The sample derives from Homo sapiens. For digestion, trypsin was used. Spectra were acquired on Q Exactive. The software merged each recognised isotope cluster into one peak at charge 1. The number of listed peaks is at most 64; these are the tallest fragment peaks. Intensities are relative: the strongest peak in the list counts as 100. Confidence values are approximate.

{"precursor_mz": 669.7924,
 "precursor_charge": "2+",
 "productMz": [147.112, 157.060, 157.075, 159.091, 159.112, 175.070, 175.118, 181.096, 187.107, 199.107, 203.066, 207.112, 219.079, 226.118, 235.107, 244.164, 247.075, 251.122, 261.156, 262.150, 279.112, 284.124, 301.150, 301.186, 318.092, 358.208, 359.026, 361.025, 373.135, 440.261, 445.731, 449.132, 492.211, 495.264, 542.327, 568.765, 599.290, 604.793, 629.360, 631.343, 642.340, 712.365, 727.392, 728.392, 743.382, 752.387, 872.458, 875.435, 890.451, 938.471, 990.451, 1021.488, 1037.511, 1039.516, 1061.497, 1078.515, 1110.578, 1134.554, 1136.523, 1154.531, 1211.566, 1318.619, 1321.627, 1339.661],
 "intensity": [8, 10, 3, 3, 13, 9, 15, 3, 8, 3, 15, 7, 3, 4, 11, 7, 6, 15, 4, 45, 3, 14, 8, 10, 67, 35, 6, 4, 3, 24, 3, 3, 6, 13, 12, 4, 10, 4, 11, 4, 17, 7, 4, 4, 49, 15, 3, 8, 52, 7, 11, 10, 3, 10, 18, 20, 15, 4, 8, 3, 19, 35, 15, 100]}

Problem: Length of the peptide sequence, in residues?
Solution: The peptide has 12 residues.

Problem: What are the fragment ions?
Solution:
147.112  y1
175.070  a2
187.107  y2-NH3
203.066  b2
301.186  y3
318.092  b3
358.208  y4
445.731  y8²⁺
449.132  b4
495.264  y5
568.765  y10²⁺
642.340  y6
743.382  y7
890.451  y8
1021.488  y9
1136.523  y10

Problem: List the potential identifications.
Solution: SDDMFTFHGPGK (99%)

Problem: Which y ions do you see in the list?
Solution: y1, y3, y4, y5, y6, y7, y8, y9 and y10.

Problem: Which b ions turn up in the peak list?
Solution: b2, b3 and b4.